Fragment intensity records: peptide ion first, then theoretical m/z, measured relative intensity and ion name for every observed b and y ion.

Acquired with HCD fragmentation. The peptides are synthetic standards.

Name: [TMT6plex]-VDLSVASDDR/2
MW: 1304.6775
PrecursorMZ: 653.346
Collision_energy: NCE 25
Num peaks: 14
175.119 34 y1
290.146 100 y2
329.239 9 b1
405.173 1 y3
444.266 20 b2
557.350 4 b3
563.242 2 y5
743.450 4 b5
749.342 2 y7
814.487 3 b6
862.427 11 y8
977.453 3 y9
1016.546 39 b8
1131.573 11 b9

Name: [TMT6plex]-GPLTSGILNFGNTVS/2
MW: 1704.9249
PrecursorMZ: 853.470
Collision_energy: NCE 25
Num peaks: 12
205.118 8 y2
306.166 8 y3
497.328 12 b3
598.376 15 b4
624.299 12 y6
685.408 12 b5
855.514 85 b7
968.598 100 b8
1082.641 77 b9
1229.709 62 b10
1286.731 31 b11
1400.774 19 b12

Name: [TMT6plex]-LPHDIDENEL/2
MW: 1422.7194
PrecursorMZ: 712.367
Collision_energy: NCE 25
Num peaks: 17
261.145 1 y2
343.254 9 b1
375.187 4 y3
403.242 5 b5²⁺
460.756 19 b6²⁺
504.230 1 y4
525.277 21 b7²⁺
577.366 6 b3
582.298 39 b8²⁺
619.257 2 y5
646.820 100 b9²⁺
692.393 8 b4
805.477 10 b5
920.504 5 b6
1049.547 5 b7
1081.480 2 y9
1163.589 2 b8

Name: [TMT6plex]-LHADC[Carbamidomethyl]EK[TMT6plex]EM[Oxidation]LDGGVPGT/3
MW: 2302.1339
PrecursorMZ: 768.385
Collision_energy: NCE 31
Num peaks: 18
177.087 2 y2
274.140 100 y3
333.692 1 b4²⁺
343.254 4 b1
373.208 1 y4
478.229 1 b6²⁺
480.313 3 b2
551.350 2 b3
656.858 3 b7²⁺
666.377 7 b4
721.379 5 b8²⁺
794.897 4 b9²⁺
851.439 3 b10²⁺
908.952 14 b11²⁺
937.463 3 b12²⁺
955.451 1 b6
965.974 47 b13²⁺
1015.508 77 b14²⁺

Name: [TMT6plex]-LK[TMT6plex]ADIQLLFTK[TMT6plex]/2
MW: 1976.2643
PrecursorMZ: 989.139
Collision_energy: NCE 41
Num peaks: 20
343.254 26 b1
376.276 53 y1
477.323 42 y2
564.363 52 b6²⁺
620.905 27 b7²⁺
624.392 39 y3
677.447 12 b8²⁺
700.512 31 b2
737.476 29 y4
771.549 13 b3
850.560 15 y5
886.576 100 b4
978.619 7 y6
999.660 16 b5
1091.703 17 y7
1127.719 47 b6
1240.803 47 b7
1277.767 9 y9
1353.887 33 b8
1500.955 8 b9

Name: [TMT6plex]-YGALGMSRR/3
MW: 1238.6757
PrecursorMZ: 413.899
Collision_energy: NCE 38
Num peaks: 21
166.114 2 y2²⁺
175.119 70 y1
209.630 4 y3²⁺
275.150 3 y4²⁺
303.661 9 y5²⁺
331.220 3 y2
360.203 8 y6²⁺
393.234 12 b1
395.721 4 y7²⁺
418.252 6 y3
424.232 18 y8²⁺
450.255 64 b2
521.292 100 b3
533.289 12 b8²⁺
549.293 4 y4
606.314 11 y5
634.376 11 b4
691.398 17 b5
719.398 4 y6
822.438 2 b6
847.457 5 y8

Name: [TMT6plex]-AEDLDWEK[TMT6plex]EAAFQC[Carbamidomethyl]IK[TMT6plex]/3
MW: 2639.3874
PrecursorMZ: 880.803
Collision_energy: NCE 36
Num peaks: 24
301.207 22 b1
376.276 71 y1
430.250 24 b2
489.360 22 y2
545.277 67 b3
649.390 32 y3
658.361 13 b4
723.387 9 b8²⁺
773.388 100 b5
776.950 11 y9²⁺
777.449 44 y4
787.909 22 b9²⁺
823.427 21 b10²⁺
841.471 8 y10²⁺
858.946 21 b11²⁺
924.517 26 y5
932.480 12 b12²⁺
934.511 19 y11²⁺
959.467 9 b6
995.555 22 y6
1048.566 6 y13²⁺
1066.592 20 y7
1088.510 20 b7
1195.634 12 y8

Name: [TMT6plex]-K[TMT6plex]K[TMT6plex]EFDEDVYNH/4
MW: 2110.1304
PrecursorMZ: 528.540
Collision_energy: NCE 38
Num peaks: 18
156.077 48 y1
270.120 5 y2
294.218 2 b1²⁺
358.581 4 b3³⁺
407.604 1 b4³⁺
433.183 1 y3
445.946 22 b5³⁺
472.847 1 b2²⁺
488.960 5 b6³⁺
527.303 100 b7³⁺
537.368 2 b3²⁺
560.326 9 b8³⁺
614.680 1 b9³⁺
652.694 2 b10³⁺
668.416 7 b5²⁺
732.937 2 b6²⁺
790.450 46 b7²⁺
839.985 6 b8²⁺

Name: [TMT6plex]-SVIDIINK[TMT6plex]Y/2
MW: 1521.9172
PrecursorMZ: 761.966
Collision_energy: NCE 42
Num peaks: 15
317.202 32 b1
416.271 27 b2
529.355 13 b3
539.339 11 y2
644.382 100 b4
653.382 21 y3
671.429 1 b8²⁺
757.466 29 b5
766.466 14 y4
870.550 12 b6
879.550 14 y5
984.593 6 b7
994.577 10 y6
1107.661 6 y7
1206.729 2 y8